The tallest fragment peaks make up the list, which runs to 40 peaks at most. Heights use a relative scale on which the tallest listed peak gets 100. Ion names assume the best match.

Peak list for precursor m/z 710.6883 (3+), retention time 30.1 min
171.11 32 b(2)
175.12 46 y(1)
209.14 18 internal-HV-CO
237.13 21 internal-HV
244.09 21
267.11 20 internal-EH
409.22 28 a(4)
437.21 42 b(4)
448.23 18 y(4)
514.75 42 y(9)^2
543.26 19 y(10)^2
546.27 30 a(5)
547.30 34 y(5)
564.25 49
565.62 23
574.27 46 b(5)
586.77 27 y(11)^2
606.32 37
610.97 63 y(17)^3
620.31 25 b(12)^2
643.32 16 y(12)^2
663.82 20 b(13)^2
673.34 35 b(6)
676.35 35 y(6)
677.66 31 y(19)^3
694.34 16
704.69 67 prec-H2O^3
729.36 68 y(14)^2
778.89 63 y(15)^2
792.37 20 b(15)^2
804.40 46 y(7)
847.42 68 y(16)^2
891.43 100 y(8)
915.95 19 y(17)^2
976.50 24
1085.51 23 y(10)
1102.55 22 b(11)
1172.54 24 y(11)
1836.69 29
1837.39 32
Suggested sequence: VAEHHVATLSGHSQEVCGLR (secure)
Formula: C89H144N30O29S
Error: -0.3 ppm
Bonds covered: 16 of 19
Source protein: Cell division cycle protein 20 homolog (CDC20, Q12834)
Residues: 297-316
Observed mass: 2129.043 Da
Order not shown by the fragments: A7-T8, C17-L19

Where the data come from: Species: Homo sapiens. GFP-Trap pull-down from transfected HEK293 lysates, on-bead trypsin/LysC digestion, C18 StageTip desalting; nanoLC (50 cm C18, 91 min gradient) on Q Exactive HF-X, data-dependent top-20 HCD, label-free quantification. For digestion, trypsin was used. Mass spectrometer Q Exactive HF-X, fragmentation HCD.